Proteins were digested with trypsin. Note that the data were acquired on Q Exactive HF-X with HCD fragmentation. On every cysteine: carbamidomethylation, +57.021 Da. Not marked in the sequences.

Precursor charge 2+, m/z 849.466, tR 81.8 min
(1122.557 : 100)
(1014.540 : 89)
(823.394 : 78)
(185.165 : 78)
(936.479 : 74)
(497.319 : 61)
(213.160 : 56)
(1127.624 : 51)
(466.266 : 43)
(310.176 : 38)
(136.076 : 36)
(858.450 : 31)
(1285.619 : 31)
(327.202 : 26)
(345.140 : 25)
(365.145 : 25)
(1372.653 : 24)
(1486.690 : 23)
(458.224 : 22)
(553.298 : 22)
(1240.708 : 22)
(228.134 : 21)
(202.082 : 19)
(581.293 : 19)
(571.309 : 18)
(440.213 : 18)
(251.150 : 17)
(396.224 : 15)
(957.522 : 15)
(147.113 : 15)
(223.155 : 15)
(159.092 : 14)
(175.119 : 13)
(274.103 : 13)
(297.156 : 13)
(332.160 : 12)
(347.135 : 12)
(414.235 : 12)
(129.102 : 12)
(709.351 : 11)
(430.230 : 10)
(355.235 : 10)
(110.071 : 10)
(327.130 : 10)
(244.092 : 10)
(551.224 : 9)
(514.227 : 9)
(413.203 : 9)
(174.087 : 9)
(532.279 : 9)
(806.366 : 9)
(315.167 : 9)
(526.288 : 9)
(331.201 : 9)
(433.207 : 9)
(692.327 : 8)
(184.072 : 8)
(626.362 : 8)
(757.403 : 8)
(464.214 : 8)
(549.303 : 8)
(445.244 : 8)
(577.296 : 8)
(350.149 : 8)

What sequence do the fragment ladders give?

At charge 2+, a precursor m/z of 849.466 gives a neutral mass of 1696.917 Da.

y ladder (C-terminus first), start = water + proton (19.018):
y1 175.119: +156.101 = R
y 497.319: +322.200 = residues not identified by this step
y 626.362: +129.043 = E
y 757.403: +131.041 = M
y 858.450: +101.047 = T
y 957.522: +99.072 = V
y 1014.540: +57.018 = G
y 1127.624: +113.084 = L/I
y 1240.708: +113.084 = L/I
Whole peptide (MH+) minus the last y ion: 457.22 = residues not identified by this step

b-ion series, N-terminus onward, starting at 1.007 (a proton):
b 274.103: +273.096 = maybe C(+57.02) + L/I, or S + W; order not shown
b 345.140: +71.037 = A
b 458.224: +113.084 = L/I
b 571.309: +113.085 = L/I

Result: {273.096}ALLLGVTME{322.200}R, incomplete where a mass is shown. L is written for L/I.

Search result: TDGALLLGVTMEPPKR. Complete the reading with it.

TDG weighs 273.096, for the gap of 273.096.
PPK weighs 322.200, for the gap of 322.200.
The whole peptide comes to 1696.918 Da, against 1696.917 measured.

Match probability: 99%
Ions assigned: {"175.119": "y1", "497.319": "y4", "626.362": "y5", "757.403": "y6", "858.450": "y7", "957.522": "y8", "1014.540": "y9", "1127.624": "y10", "1240.708": "y11", "274.103": "b3", "345.140": "b4", "458.224": "b5", "571.309": "b6", "327.130": "b4-H2O", "440.213": "b5-H2O", "553.298": "b6-H2O", "430.230": "a5", "244.092": "internal-DGA", "355.235": "internal-GALL"}